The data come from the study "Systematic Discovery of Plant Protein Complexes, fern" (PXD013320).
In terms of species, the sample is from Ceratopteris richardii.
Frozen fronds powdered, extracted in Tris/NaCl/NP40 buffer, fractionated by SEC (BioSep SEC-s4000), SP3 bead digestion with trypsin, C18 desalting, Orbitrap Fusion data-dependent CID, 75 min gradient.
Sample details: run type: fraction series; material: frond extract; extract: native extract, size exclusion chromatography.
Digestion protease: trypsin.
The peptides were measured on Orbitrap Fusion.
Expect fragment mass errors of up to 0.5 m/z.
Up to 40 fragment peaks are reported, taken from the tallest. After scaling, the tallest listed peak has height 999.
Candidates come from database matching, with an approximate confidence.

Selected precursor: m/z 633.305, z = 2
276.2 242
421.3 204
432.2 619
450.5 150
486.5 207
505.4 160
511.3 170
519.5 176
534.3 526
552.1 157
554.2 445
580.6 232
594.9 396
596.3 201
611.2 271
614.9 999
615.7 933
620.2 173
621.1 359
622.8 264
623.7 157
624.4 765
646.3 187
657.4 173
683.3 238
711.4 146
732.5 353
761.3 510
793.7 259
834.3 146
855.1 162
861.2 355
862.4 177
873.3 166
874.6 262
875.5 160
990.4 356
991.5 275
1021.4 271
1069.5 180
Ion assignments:
y(2) +TR	276.2
y(4) +GV	432.2
y(6) +TI	646.3
y(7) +D	761.3
y(8) +I	874.6
y(9) +M(ox)	1021.4
y(9)^2	511.3
b(4)	505.4
b(5) +D	620.2
b(7) +TI	834.3
b(9) +GV	990.4
b(8)-18	873.3
precursor-18^2	624.4
y(8) 13C	875.5
b(9) 13C	991.5
Best hit: DEM(ox)IDTIGVTR
Confidence in the match: high, 99%
PTMs: oxidation on M3; Theoretical neutral mass: 1264.5969 Da; Matched intensity: 37%; Bond coverage: 6 of 10; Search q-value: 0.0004; Taxon: Ceratopteris richardii; Residues the ladder does not order: D1-E2, T6-I7, G8-V9, T10-R11